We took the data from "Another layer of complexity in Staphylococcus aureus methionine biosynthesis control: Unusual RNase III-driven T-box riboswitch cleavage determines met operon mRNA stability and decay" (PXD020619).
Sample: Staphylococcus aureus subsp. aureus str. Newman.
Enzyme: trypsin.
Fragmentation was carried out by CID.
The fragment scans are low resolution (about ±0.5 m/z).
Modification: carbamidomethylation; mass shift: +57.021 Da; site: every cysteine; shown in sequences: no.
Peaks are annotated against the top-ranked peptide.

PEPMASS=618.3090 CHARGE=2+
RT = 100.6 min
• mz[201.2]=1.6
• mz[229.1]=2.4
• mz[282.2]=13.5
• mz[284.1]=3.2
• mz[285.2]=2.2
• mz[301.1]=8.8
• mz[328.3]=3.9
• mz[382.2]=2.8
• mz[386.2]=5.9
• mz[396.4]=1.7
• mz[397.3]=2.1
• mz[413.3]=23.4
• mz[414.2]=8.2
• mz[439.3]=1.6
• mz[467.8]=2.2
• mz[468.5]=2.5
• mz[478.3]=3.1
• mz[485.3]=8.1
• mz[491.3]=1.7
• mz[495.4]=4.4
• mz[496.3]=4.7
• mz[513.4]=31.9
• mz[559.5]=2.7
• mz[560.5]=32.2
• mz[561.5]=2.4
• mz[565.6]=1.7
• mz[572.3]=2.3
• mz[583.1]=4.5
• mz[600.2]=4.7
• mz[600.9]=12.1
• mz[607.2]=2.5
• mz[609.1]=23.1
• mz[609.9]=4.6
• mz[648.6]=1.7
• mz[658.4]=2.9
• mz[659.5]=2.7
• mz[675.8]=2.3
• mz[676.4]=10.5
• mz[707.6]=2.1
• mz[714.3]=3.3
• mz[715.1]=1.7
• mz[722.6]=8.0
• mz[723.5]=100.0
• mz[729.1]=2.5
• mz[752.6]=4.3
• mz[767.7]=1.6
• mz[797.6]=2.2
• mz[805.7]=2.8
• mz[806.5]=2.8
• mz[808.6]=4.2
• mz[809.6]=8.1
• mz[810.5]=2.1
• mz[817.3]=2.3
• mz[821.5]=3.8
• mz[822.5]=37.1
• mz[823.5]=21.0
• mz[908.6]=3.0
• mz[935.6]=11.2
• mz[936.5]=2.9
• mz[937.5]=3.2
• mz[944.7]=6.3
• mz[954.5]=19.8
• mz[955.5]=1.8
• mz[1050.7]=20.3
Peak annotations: 723.5 is y5 | 822.5 is y6 | 560.5 is y4 | 513.4 is b5 | 413.3 is y3 | 823.5 is b7 | 1050.7 is y8 | 954.5 is b8 | 282.2 is y2 | 935.6 is y7 | 676.4 is b6 | 301.1 is b3 | 414.2 is b4 | 485.3 is a5 | 386.2 is a4 | 496.3 is b5-17 | 495.4 is b5-18 | 284.1 is b3-17 | 937.5 is b8-17 | 658.4 is b6-18 | 806.5 is b7-17 | 468.5 is y7(2+) | 561.5 is y4 isotope | 397.3 is b4-17 | 955.5 is b8 isotope
Assignment: GQDLVYFMPR[Label:13C(6)15N(4)], probability 0.99
Mods: a heavy SILAC label on R10
Chemical formula: C50[13C]6H84N10[15N]4O15S
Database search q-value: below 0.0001
From protein: Bacilliredoxin SAV1428 (SAV1428, Q99U60)
Neutral mass: 1234.603 Da